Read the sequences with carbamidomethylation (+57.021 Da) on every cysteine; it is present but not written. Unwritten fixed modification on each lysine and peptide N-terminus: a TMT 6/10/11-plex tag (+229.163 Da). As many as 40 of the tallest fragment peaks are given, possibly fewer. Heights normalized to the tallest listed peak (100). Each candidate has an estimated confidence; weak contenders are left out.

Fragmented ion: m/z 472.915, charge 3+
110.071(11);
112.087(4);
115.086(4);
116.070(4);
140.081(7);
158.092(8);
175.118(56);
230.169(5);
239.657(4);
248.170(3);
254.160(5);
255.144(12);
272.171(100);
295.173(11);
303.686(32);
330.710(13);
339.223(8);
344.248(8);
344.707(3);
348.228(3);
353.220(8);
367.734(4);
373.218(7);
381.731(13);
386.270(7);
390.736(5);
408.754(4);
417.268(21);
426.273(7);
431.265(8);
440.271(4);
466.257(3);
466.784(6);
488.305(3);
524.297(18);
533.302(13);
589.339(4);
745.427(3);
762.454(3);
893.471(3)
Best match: RHT[Phospho]VGVADPR
How sure: secure
Other contenders: none in contention
Formula: C54[13C]4H99N19[15N]O19P
Calculated mass: 1415.7238 Da
Cleavages seen: 3 of 9
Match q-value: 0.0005
Protein: Serine/threonine-protein kinase SIK3 (SIK3, Q9Y2K2)
Residues: 467-476
Residues the ladder does not order: H2-D8
Peak labels: 110.07 is immonium H, 112.09 is immonium R-NH3, 158.09 is y1-NH3, 175.12 is y1, 230.17 is whole tag, 254.16 is y2-H2O, 255.14 is y2-NH3, 272.17 is y2, 303.69 is b3-H3PO4++, 353.22 is b4-H3PO4++, 381.73 is b5-H3PO4++, 386.27 is b1, 431.27 is b6-H3PO4++, 466.78 is b7-H3PO4++, 524.30 is b8-H3PO4++, 762.45 is b5-H3PO4

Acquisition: Sample from Homo sapiens. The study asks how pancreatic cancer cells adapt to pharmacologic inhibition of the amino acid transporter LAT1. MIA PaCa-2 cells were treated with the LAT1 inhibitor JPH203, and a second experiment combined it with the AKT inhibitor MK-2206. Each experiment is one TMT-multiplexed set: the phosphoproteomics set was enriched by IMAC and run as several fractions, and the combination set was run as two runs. Proteins were cut into peptides with trypsin. Analysis was carried out on Q Exactive.